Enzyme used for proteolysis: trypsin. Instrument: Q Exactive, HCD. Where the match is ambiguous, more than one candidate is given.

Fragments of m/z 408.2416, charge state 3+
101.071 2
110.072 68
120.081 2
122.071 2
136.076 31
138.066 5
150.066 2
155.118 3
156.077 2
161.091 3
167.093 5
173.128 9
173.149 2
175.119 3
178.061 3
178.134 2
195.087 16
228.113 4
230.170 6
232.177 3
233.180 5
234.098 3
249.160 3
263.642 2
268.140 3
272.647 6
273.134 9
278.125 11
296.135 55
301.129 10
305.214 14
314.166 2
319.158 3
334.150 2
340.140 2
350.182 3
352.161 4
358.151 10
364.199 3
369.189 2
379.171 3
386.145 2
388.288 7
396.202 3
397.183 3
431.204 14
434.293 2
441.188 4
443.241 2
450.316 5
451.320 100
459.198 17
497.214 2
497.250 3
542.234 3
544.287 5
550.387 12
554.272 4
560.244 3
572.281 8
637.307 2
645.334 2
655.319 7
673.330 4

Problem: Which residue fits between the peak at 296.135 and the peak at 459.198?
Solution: Between the peaks lies a gap of 163.063, matching tyrosine (Y), for which the residue mass is 163.063.

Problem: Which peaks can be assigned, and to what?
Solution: 451.320 y1 | 550.387 y2 | 296.135 b3 | 459.198 b4 | 572.281 b5 | 673.330 b6 | 434.293 y1-NH3 | 278.125 b3-H2O | 441.188 b4-H2O | 554.272 b5-H2O | 655.319 b6-H2O | 268.140 a3 | 431.204 a4 | 544.287 a5 | 645.334 a6 | 167.093 internal GH-CO | 195.087 internal GH | 273.134 internal HY-CO | 301.129 internal HY | 358.151 internal GHY | 110.072 imm. H | 136.076 imm. Y | 305.214 tag ion

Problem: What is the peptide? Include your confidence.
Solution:
1. TGHYLTVK[+304.2071] - 99%

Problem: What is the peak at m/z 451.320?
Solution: At m/z 451.320: y1, corresponding to the last residue (K), charge 1+.

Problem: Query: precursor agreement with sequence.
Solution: The theoretical m/z is 408.2420, which gives an error of -1.0 ppm.

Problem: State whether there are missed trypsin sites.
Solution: Zero.